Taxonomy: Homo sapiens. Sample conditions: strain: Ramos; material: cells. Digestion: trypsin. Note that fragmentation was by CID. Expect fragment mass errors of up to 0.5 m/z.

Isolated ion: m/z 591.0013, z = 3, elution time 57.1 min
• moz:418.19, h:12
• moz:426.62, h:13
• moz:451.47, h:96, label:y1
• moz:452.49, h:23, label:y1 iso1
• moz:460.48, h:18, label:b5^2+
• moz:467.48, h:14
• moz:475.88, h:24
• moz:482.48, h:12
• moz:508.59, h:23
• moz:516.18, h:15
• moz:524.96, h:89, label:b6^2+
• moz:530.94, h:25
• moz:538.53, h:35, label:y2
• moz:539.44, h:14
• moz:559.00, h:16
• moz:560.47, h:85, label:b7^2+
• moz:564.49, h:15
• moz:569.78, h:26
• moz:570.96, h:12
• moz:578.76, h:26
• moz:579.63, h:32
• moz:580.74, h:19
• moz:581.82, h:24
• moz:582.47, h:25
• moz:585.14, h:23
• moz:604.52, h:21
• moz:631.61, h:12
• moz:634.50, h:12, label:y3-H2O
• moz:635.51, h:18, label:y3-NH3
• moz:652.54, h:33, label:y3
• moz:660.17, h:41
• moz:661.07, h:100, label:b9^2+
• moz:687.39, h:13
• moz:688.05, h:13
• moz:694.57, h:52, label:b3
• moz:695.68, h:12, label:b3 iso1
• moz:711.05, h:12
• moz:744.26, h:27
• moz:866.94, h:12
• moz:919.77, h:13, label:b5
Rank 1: [TMTpro]-LEFPQEANSK[TMTpro]
Estimated probability: 0.99
Monoisotopic mass: 1769.9809 Da
Mass error: +0.7 ppm
Explained intensity: 53%
Bond coverage: 6 of 9
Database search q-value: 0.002
Source protein: Ras-related protein Rab-33A (RAB33A, Q14088)
Protein's organism: Homo sapiens
Neutral mass: 1769.982 Da
Order not fixed by the main ion series: L1-F3, P4-Q5